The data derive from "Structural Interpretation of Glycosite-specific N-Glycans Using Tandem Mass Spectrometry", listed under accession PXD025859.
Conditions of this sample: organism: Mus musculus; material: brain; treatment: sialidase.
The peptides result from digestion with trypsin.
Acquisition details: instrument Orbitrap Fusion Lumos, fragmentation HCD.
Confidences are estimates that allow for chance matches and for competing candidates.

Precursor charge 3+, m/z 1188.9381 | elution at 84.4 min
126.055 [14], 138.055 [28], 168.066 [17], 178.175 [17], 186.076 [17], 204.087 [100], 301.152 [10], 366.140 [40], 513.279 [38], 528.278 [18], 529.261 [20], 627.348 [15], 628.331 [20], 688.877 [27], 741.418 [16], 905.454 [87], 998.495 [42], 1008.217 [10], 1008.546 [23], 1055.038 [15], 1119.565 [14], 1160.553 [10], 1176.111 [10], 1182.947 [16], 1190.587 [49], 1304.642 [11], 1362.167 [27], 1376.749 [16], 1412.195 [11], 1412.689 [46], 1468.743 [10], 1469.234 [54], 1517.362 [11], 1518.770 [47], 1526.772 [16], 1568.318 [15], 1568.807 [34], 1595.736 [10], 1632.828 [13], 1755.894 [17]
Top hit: TAGAQ[Deamidated]VVLTDQELQ[Deamidated]LWPSDLDKPSASEGLPPGSR
Certainty: toss-up, 55%
Alternative assignments: TAGAQVVLTDQELQ[Deamidated]LWPSDLDKPSASEGLPPGSR via the M+1 peak, long shot, 30%; none of these, long shot, 15%
The 1 Da shift has two readings: isotope or deamidation.
From protein: 2',3'-cyclic-nucleotide 3'-phosphodiesterase (Cnp, P16330)
Neutral mass: 3563.792 Da
Matched peaks, assuming the first:
301.15  b4
513.28  y5
529.26  b6
628.33  b7
741.42  b8
905.45  y18++
998.50  y19++
1055.04  y20++
1119.57  y21++
1176.11  y22++
1304.64  y24++
1362.17  y25++
1412.69  y26++
1469.23  y27++
1518.77  y28++
1526.77  b29++
1568.32  y29++
1568.81  y29++ isotope
1632.83  y30++
1755.89  b16